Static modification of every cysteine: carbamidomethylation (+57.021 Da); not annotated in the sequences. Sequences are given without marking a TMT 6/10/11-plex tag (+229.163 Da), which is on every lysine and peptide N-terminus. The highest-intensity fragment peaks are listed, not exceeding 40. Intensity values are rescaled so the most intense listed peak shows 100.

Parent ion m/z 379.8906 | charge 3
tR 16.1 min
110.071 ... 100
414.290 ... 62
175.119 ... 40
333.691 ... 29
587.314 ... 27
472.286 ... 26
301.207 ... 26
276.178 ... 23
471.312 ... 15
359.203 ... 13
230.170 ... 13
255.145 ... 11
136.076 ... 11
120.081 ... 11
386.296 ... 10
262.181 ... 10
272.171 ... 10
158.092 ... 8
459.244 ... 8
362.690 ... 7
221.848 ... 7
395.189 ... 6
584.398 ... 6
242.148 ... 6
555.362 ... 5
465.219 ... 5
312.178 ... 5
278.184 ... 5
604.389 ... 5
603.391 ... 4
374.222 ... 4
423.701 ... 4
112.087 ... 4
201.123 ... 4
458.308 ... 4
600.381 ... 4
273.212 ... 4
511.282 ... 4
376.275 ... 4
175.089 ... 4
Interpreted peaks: 110.071 [imm. H]; 414.290 [b2+]; 175.119 [y1+]; 333.691 [b4++]; 587.314 [y5+]; 472.286 [y4+]; 301.207 [b1+]; 276.178 [b3++]; 359.203 [y3+]; 230.170 [tag ion]; 255.145 [y2-NH3+]; 386.296 [a2+]; 272.171 [y2+]; 158.092 [y1-NH3+]; 362.690 [y6++]; 112.087 [imm. R-NH3]; 201.123 [internal LS]; 273.212 [a1+]
First choice: AIHDLSPR
Chance of being right: 99%
Modifications: only the fixed ones | Calculated monoisotopic mass: 1136.6505 Da | Error: -0.5 ppm

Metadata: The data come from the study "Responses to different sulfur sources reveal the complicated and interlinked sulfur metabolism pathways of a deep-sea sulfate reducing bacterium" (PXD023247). Biological source: Oceanidesulfovibrio marinus. Digestion: trypsin. Fragmentation by HCD; spectra measured on Q Exactive Plus.